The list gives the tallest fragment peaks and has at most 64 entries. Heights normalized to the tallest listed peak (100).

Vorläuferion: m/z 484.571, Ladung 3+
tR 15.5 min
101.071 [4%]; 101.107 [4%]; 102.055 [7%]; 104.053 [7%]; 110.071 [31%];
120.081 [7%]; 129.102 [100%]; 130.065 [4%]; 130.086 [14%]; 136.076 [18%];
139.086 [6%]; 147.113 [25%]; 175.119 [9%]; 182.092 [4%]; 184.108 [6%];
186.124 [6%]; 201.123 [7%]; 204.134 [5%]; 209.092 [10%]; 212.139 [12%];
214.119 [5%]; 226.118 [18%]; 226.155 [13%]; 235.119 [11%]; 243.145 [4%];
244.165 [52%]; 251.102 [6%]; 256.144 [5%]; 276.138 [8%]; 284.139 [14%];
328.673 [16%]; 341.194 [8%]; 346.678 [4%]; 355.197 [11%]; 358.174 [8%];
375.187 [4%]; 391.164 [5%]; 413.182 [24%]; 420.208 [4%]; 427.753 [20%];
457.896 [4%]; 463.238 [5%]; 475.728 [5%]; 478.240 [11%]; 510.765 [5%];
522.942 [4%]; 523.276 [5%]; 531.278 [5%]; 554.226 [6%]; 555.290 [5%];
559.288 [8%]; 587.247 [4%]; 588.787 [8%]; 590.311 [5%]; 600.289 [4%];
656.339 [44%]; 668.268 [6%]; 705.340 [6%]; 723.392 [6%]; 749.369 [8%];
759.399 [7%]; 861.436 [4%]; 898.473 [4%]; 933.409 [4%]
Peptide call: M[+15.9949]KN[+0.9840]YNKPWEPK
How sure: 99%
PTMs: oxidation on M1 and deamidation on N3
Elemental formula: C66H98N16O19S
Matched intensity: 57%
Bond coverage: 8 of 10
Taxon: Homo sapiens
Order not fixed by the main ion series: M1-K2, W8-E9
Fragment assignments:
- y(1)-H2O+, 129.10
- y(2)+, 244.17
- y(5)+, 656.34
- y(1)+, 147.11
- internal PWE, 413.18
- Y immonium, 136.08
- y(5)++, 328.67
- y(1)-NH3+, 130.09
- y(2)-H2O+, 226.16
- b(2)-CH4SO+, 212.14
- y(3)-H2O+, 355.20
- y(9)++, 588.79
- b(2)+, 276.14
- y(4)+, 559.29
- M immonium, 104.05
- E immonium, 102.06
- b(5)+, 668.27
- b(4)+, 554.23
- y(8)++, 531.28
- b(3)+, 391.16
- parent-CH4SO+++, 463.24
- K immonium, 101.11
- y(7)+, 898.47

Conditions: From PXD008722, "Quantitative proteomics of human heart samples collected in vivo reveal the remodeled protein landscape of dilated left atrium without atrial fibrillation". The specimen is from Homo sapiens. The digestion used trypsin. The measurements used Q Exactive as the mass spectrometer and HCD for fragmentation.